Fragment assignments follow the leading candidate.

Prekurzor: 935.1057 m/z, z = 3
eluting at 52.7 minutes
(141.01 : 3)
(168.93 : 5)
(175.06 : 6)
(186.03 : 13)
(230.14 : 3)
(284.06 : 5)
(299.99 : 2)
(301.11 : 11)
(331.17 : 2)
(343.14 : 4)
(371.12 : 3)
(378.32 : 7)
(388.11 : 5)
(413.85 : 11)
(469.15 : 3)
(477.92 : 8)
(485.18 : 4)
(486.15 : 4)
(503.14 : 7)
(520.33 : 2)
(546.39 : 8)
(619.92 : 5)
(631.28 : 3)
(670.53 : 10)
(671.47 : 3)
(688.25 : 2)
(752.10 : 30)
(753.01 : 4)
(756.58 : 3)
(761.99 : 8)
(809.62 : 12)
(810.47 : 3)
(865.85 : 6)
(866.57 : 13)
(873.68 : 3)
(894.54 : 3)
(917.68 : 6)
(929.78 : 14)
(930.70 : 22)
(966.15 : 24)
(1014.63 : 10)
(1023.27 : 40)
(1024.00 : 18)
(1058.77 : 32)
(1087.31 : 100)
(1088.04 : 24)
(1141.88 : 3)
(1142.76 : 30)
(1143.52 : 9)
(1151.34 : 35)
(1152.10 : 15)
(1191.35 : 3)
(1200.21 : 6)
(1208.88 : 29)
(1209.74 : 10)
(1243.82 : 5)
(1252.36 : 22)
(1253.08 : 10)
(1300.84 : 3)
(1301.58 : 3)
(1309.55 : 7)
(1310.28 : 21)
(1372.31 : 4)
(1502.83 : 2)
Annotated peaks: 175.06 y1 | 186.03 b2 | 284.06 b3-NH3 | 301.11 b3 | 331.17 y2 | 371.12 b4-NH3 | 378.32 y6^2+ | 388.11 b4 | 413.85 y7^2+ | 477.92 y8^2+ | 485.18 b5-H2O | 486.15 b5-NH3 | 503.14 b5 | 546.39 y9^2+ | 619.92 y10^2+ | 631.28 b6 | 670.53 y11^2+ | 688.25 b7 | 752.10 y12^2+ | 809.62 y13^2+ | 865.85 y14^2+ | 930.70 y15^2+ | 966.15 y16^2+ | 1023.27 y17^2+ | 1058.77 y18^2+ | 1087.31 y19^2+ | 1151.34 y20^2+ | 1208.88 y21^2+ | 1252.36 y22^2+ | 1301.58 b13 | 1309.55 y23^2+ | 1502.83 y12
Top candidate: ANDSDQGANAEIDYTFHQAPEVVRR
Certainty: confident, 99%
Cleavages seen: 20 of 24
From protein: Protocadherin 1 (Pcdh1, F7BJK1)
Residues: 143-167
Precursor neutral mass: 2802.295 Da
Order taken from the database: A1-N2, P20-V23

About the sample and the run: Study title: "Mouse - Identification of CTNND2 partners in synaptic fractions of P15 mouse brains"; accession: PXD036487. The specimen is from Mus musculus. Sample details: strain: Swiss; material: brain synaptic membrane fraction; time: postnatal day 15. Proteins were proteolysed with trypsin. MS/MS on Orbitrap Fusion, fragmentation by HCD. Fragment tolerance: 0.5 m/z.